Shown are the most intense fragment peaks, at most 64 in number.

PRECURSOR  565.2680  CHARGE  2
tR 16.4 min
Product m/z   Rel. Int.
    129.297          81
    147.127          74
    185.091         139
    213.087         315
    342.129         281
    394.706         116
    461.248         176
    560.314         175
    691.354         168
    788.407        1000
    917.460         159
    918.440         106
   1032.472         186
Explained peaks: 461.248 = y4, 560.314 = y5 +V, 691.354 = y6 +M, 788.407 = y7 +P, 394.706 = y7++, 917.460 = y8 +E, 1032.472 = y9 +D, 213.087 = b2 +PD, 342.129 = b3 +E, 185.091 = a2
Best candidate: PDEPMVTGQR
ID confidence: near certain, 99%
Chemical formula: C46H76N14O17S; Mass error: -1.7 ppm; Bonds covered: 6 of 9; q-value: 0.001

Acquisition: Biological source: Eubacterium maltosivorans. Eubacterium maltosivorans, a human gut bacterium, was grown on different quaternary amines (carnitine, choline, betaine) and a further condition to identify proteins such as trimethylamine methyltransferases and bacterial microcompartment proteins involved in their degradation. Each condition was done in two biological replicates and analysed by shotgun proteomics. Cleavage enzyme: trypsin. Instrument: Orbitrap Exploris 480 (fragmentation by HCD).